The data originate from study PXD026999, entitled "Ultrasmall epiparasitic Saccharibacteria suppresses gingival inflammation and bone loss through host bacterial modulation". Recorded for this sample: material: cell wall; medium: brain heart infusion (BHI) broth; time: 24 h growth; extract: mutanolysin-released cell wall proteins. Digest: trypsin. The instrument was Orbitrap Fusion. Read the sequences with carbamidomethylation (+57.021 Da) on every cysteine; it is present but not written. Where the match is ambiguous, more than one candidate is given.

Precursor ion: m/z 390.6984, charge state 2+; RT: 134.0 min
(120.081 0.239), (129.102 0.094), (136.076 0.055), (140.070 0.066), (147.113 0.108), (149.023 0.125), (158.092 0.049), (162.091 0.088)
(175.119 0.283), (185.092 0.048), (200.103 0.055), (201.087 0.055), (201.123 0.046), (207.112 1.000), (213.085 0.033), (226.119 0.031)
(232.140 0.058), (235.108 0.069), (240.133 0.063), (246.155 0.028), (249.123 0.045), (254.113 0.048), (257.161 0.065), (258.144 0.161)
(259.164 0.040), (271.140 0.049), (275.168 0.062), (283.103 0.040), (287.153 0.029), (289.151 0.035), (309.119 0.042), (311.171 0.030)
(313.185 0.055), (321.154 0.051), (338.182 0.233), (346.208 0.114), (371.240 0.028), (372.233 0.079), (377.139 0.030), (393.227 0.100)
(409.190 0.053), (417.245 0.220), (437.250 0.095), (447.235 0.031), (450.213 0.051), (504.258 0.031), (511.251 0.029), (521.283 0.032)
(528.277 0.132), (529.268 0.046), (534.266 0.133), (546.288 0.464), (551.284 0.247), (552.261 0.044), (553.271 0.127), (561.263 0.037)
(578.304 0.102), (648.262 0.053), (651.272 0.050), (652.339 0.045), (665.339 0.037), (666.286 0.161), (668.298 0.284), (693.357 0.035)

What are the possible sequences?
SFEAAQK
Conf.: almost certain
Other contenders: none

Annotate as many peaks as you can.
120.081: immonium F | 129.102: y1-H2O | 147.113: y1 | 200.103: internal-AQ | 201.087: internal-EA | 207.112: a2 | 235.108: b2 | 257.161: y2-H2O | 258.144: y2-NH3 | 271.140: internal-AAQ | 275.168: y2 | 346.208: y3 | 417.245: y4 | 528.277: y5-H2O | 546.288: y5 | 693.357: y6